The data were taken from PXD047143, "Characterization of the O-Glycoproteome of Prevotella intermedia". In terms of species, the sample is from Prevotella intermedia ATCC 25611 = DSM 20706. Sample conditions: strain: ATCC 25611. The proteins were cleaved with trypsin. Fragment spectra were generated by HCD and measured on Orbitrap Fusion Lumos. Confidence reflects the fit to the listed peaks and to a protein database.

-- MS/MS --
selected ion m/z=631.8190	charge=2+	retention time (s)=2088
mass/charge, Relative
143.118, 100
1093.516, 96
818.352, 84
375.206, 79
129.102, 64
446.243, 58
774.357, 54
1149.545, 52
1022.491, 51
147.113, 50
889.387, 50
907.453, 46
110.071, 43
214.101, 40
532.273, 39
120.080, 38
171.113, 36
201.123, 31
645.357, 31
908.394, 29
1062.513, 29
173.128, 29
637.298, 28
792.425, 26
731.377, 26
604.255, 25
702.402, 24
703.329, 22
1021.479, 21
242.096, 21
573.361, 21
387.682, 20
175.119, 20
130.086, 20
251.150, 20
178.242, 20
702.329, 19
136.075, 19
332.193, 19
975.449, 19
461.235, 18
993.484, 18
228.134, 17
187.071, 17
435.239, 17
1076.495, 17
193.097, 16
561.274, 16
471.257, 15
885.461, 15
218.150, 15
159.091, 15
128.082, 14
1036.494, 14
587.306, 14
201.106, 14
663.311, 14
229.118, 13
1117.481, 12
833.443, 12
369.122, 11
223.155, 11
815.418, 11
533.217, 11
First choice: ISDNMEIEIAK [99%]
Mods: none | Formula: C53H91N13O20S | Bond coverage: 7 of 10 | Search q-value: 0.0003 | Measured neutral mass: 1261.623 Da
Peak labels: 129.102 = y1-H2O, 130.086 = y1-NH3, 147.113 = y1, 173.128 = a2, 201.123 = b2, 218.150 = y2, 573.361 = y5, 702.402 = y6, 833.443 = y7, 1062.513 = y9, 1149.545 = y10